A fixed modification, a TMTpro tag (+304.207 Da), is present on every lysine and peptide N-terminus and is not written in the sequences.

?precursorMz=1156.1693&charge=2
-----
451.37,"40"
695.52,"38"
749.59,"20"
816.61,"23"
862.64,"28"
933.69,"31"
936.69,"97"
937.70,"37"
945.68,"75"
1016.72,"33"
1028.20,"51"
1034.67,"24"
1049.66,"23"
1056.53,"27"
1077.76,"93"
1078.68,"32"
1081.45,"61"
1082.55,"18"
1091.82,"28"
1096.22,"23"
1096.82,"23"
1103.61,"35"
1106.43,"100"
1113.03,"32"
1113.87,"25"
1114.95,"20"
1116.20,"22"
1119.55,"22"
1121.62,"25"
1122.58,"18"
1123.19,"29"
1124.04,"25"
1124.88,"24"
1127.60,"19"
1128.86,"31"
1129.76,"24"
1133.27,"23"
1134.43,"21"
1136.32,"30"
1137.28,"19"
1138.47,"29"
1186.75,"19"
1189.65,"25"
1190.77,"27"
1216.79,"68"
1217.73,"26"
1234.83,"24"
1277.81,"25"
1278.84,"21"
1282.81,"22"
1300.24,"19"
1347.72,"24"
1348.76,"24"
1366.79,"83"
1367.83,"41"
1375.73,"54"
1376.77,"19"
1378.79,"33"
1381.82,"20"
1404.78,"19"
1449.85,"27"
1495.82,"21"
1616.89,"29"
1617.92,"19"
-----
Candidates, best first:
#1 EMALLATSLPEGIMVK (prob. 90%)
Error: +2.3 ppm
Explained intensity: 29%
Cleavages seen: 7 of 15
Taxon: Homo sapiens
Neutral mass: 2310.324 Da
Order not fixed by the main ion series: E1-L4, P10-V15
Fragment annotation: y1 (451.37), y7 (1077.76), y8 (1190.77), y9 (1277.81), y10 (1378.79), y11 (1449.85), b4 (749.59), b5 (862.64), b6 (933.69), b7 (1034.67), b8 (1121.62), b9 (1234.83), b7-18 (1016.72), b9-18 (1216.79), y7+i (1078.68), b8+i (1122.58), b9-18+i (1217.73), y9+i (1278.84)

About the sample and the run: Sample: Homo sapiens. Experimental condition: strain: HEK293T; material: cultured cells; extract: AHA-labelled newly synthesized proteins, streptavidin enrichment. The protease here was trypsin. Fragmentation by CID; spectra measured on Orbitrap Fusion Lumos. Low-resolution MS/MS; allow 0.5 m/z on fragment masses.